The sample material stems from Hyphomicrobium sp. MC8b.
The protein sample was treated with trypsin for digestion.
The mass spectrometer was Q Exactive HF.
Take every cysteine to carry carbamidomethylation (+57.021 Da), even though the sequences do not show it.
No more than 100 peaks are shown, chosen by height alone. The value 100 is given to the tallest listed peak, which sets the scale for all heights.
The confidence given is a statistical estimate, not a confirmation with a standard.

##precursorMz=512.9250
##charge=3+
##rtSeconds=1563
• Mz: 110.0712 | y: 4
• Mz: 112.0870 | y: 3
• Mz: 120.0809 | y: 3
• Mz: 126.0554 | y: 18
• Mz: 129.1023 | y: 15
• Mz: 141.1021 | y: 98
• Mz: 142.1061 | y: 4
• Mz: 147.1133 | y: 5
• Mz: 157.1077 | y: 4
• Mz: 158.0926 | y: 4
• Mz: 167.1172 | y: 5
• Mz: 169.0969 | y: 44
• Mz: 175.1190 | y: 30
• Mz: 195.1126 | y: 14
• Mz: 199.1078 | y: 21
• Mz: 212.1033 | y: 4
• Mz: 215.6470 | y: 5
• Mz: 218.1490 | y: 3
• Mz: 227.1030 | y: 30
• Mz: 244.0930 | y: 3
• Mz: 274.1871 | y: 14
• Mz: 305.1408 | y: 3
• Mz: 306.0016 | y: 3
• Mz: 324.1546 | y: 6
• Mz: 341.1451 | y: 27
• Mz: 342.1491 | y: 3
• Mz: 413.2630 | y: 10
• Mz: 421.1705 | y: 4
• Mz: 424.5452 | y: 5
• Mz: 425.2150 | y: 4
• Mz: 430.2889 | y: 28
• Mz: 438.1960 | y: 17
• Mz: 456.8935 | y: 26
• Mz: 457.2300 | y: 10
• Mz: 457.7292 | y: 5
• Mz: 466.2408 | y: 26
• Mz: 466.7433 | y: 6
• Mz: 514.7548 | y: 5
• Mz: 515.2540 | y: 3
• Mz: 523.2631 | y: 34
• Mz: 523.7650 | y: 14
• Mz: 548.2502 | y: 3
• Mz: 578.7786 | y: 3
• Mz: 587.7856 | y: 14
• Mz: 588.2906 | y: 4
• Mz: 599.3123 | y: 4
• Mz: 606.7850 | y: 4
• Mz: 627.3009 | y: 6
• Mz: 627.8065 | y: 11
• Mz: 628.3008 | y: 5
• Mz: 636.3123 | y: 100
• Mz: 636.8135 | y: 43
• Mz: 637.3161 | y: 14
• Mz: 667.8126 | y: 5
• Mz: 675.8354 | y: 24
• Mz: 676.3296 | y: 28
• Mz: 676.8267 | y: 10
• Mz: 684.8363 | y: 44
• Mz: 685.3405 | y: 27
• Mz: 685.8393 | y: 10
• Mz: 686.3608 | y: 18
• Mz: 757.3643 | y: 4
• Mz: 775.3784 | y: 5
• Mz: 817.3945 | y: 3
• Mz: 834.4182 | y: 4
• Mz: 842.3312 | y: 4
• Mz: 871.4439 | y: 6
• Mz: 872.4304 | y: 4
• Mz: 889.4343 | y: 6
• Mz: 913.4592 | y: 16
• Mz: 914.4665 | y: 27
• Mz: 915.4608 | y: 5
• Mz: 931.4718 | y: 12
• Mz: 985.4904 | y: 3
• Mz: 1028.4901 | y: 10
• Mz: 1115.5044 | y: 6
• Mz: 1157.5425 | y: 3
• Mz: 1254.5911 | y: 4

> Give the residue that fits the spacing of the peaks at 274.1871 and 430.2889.
The interval measures 156.1018 and matches arginine (R), residue mass 156.1011.

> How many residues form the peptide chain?
The peptide is 14 residues long.

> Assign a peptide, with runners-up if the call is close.
APPPENPMSADRVR
ID confidence: 99%
Other contenders: none

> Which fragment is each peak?
175.1190,y1
274.1871,y2
430.2889,y3
215.6470,y3(2+)
834.4182,y7
931.4718,y8
466.2408,y8(2+)
523.2631,y9(2+)
587.7856,y10(2+)
636.3123,y11(2+)
424.5452,y11(3+)
684.8363,y12(2+)
456.8935,y12(3+)
169.0969,b2
157.1077,y1-H2O
158.0926,y1-NH3
413.2630,y3-NH3
686.3608,y6-NH3
817.3945,y7-NH3
913.4592,y8-H2O
1028.4901,y9-NH3
514.7548,y9-NH3(2+)
1157.5425,y10-NH3
578.7786,y10-H2O(2+)
1254.5911,y11-NH3
627.3009,y11-H2O(2+)
627.8065,y11-NH3(2+)
675.8354,y12-H2O(2+)
676.3296,y12-NH3(2+)
141.1021,a2
167.1172,int. PP-CO
195.1126,int. PP
199.1078,int. PE-CO
212.1033,int. NP
227.1030,int. PE
244.0930,int. EN
324.1546,int. PPE
341.1451,int. PEN
438.1960,int. PPEN
112.0870,imm. R-NH3
142.1061,a2 M+1
342.1491,int. PEN M+1
457.2300,y12(3+) M+1
466.7433,y8(2+) M+1
515.2540,y9-NH3(2+) M+1
523.7650,y9(2+) M+1
588.2906,y10(2+) M+1
636.8135,y11(2+) M+1
637.3161,y11(2+) M+2
676.8267,y12-NH3(2+) M+1
685.3405,y12(2+) M+1
685.8393,y12(2+) M+2